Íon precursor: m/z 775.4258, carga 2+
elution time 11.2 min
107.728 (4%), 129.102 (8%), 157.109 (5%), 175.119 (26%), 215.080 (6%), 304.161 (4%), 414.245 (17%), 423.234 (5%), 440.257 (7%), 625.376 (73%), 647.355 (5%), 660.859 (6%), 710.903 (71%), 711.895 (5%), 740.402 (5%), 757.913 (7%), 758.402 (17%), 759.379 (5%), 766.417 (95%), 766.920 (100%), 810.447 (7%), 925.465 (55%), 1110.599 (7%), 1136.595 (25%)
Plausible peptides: {"EKRPLGEDGKPPAR": "90%"}
Calculated mass: 1548.8372 Da
Precursor mass error: -0.1 ppm
Matched intensity: 88%
Bond coverage: 6 of 13
Precursor neutral mass: 1548.837 Da
Identified fragments:
107.728 (4%) (?), 129.102 (8%) (?), 157.109 (5%) (y1-H2O), 175.119 (26%) (y1), 215.080 (6%) (?), 304.161 (4%) (?), 414.245 (17%) (b3), 423.234 (5%) (y4-NH3), 440.257 (7%) (y4), 625.376 (73%) (y6), 647.355 (5%) (?), 660.859 (6%) (?), 710.903 (71%) (y13²⁺), 711.895 (5%) (?), 740.402 (5%) (y7), 757.913 (7%) (?), 758.402 (17%) (?), 759.379 (5%) (?), 766.417 (95%) (p-H2O²⁺), 766.920 (100%) (p-NH3²⁺), 810.447 (7%) (b7), 925.465 (55%) (b8), 1110.599 (7%) (b10), 1136.595 (25%) (y11)

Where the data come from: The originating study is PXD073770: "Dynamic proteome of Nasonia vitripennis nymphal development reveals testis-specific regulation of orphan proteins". Species of origin: Nasonia vitripennis. Proteins were digested with trypsin. Spectra were acquired on Q Exactive HF.